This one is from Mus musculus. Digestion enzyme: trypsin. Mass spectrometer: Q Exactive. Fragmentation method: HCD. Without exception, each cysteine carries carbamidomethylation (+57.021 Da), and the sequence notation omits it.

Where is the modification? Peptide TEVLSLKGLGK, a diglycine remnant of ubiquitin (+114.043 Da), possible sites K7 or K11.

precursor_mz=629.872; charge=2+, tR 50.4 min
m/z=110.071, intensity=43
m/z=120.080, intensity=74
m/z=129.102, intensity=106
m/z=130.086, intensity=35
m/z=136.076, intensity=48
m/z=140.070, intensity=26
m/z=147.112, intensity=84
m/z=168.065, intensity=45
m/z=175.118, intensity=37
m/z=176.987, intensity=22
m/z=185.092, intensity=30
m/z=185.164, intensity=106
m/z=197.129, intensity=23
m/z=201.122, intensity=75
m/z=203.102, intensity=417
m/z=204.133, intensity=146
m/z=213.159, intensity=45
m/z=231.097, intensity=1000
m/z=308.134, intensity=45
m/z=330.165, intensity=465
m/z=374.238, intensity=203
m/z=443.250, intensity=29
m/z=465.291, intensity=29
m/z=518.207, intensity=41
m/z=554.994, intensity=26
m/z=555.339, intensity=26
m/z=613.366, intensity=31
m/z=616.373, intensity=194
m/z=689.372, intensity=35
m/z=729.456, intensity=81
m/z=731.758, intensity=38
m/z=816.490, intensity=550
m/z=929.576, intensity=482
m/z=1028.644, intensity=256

Localized to K7: TEVLSLK(+114.04)GLGK. There is a fit between y1 at 147.112, y2 at 204.133 and y4 at 374.238 and K7, and none between y1 at 147.112, y2 at 204.133 and y4 at 374.238 and K11.

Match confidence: secure
What each peak is: 129.102 [y1-H2O], 130.086 [y1-NH3], 147.112 [y1], 185.164 [VL-CO internal], 201.122 [LS internal], 203.102 [a2], 204.133 [y2], 213.159 [VL internal], 231.097 [b2], 330.165 [b3], 374.238 [y4], 443.250 [b4], 465.291 [y8++], 616.373 [y5], 729.456 [y6], 816.490 [y7], 929.576 [y8], 1028.644 [y9]